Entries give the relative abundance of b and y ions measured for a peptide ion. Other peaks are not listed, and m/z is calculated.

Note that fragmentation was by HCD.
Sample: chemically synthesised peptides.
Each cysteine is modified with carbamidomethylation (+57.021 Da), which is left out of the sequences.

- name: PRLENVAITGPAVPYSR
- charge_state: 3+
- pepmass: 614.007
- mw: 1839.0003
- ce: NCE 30
175.119 : 8.5 = y1
261.637 : 6.3 = y4 2+
305.669 : 5.1 = b5 2+
311.171 : 3.4 = y5 2+
355.203 : 26.7 = b6 2+
390.722 : 25.5 = b7 2+
395.216 : 40.9 = y7 2+
423.727 : 4.6 = y8 2+
425.214 : 3.7 = y3
447.264 : 5.2 = b8 2+
474.251 : 3.0 = y9 2+
496.288 : 3.9 = b4
497.788 : 10.3 = b9 2+
522.267 : 100.0 = y4
526.298 : 4.0 = b10 2+
574.825 : 4.5 = b11 2+
610.331 : 21.9 = b5
610.343 : 21.9 = b12 2+
621.336 : 20.0 = y5
692.373 : 13.2 = y6
709.399 : 25.0 = b6
780.436 : 80.0 = b7
789.425 : 81.2 = y7
846.447 : 53.8 = y8
893.520 : 32.2 = b8
947.495 : 45.2 = y9
994.568 : 12.7 = b9
1051.589 : 21.4 = b10
1060.579 : 7.1 = y10
1219.679 : 4.4 = b12
END

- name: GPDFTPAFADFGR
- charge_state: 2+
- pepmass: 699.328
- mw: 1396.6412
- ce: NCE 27
155.081 : 3.5 = b2
175.119 : 0.7 = y1
232.140 : 0.9 = y2
270.108 : 18.9 = b3
379.209 : 7.7 = y3
392.193 : 0.2 = y7 2+
417.177 : 5.9 = b4
440.719 : 4.5 = y8 2+
491.243 : 4.5 = y9 2+
494.236 : 2.1 = y4
518.225 : 18.8 = b5
564.777 : 0.1 = y10 2+
565.273 : 4.1 = y5
615.277 : 0.3 = b6
670.817 : 1.1 = y12 2+
686.314 : 0.6 = b7
712.341 : 4.7 = y6
783.378 : 3.3 = y7
833.383 : 0.7 = b8
880.431 : 100.0 = y8
904.420 : 0.4 = b9
981.479 : 19.0 = y9
1019.447 : 0.6 = b10
1128.547 : 5.4 = y10
1243.574 : 3.6 = y11
END

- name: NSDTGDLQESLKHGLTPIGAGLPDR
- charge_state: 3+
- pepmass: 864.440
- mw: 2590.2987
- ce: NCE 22
175.119 : 16.9 = y1
202.082 : 33.1 = b2
317.109 : 17.8 = b3
387.199 : 10.6 = y3
418.157 : 19.6 = b4
448.253 : 26.9 = y9 2+
475.178 : 6.0 = b5
498.777 : 9.3 = y10 2+
557.304 : 10.0 = y5
590.205 : 16.8 = b6
652.359 : 19.6 = y13 2+
685.363 : 21.0 = y7
713.334 : 8.9 = b13 2+
716.407 : 13.9 = y14 2+
741.845 : 13.6 = b14 2+
798.387 : 44.2 = b15 2+
816.465 : 24.4 = y16 2+
848.910 : 100.0 = b16 2+
880.986 : 25.2 = y17 2+
895.500 : 85.0 = y9
945.016 : 20.3 = y18 2+
953.979 : 9.6 = b18 2+
1001.558 : 26.2 = y19 2+
1059.071 : 19.1 = y20 2+
1087.582 : 40.6 = y21 2+
1138.106 : 27.2 = y22 2+
1166.653 : 11.8 = y12
1195.619 : 27.1 = y23 2+
END

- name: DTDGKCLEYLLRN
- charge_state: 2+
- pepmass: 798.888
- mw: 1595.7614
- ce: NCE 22
133.061 : 14.3 = y1
289.162 : 20.2 = y2
389.130 : 11.9 = b4
402.246 : 17.2 = y3
515.330 : 18.9 = y4
517.225 : 21.0 = b5
604.826 : 6.9 = y9 2+
633.337 : 89.3 = y10 2+
677.256 : 8.2 = b6
678.393 : 39.4 = y5
690.851 : 31.8 = y11 2+
732.861 : 100.0 = b12 2+
741.375 : 98.4 = y12 2+
807.436 : 30.2 = y6
919.383 : 18.7 = b8
1080.551 : 62.9 = y8
1195.530 : 6.6 = b10
END

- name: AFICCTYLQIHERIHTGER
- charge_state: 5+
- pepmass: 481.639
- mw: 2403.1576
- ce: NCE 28
175.119 : 13.6 = y1
219.113 : 33.0 = b2
332.197 : 10.8 = b3
416.558 : 6.1 = y10 3+
459.244 : 17.3 = y11 3+
496.939 : 100.0 = y12 3+
499.262 : 17.7 = y8 2+
551.294 : 72.7 = y13 3+
567.792 : 51.8 = y9 2+
584.976 : 27.6 = y14 3+
599.290 : 10.9 = y5
624.334 : 46.5 = y10 2+
638.320 : 21.4 = y15 3+
688.363 : 51.4 = y11 2+
691.663 : 17.1 = y16 3+
744.905 : 34.7 = y12 2+
826.437 : 13.0 = y13 2+
876.961 : 10.9 = y14 2+
END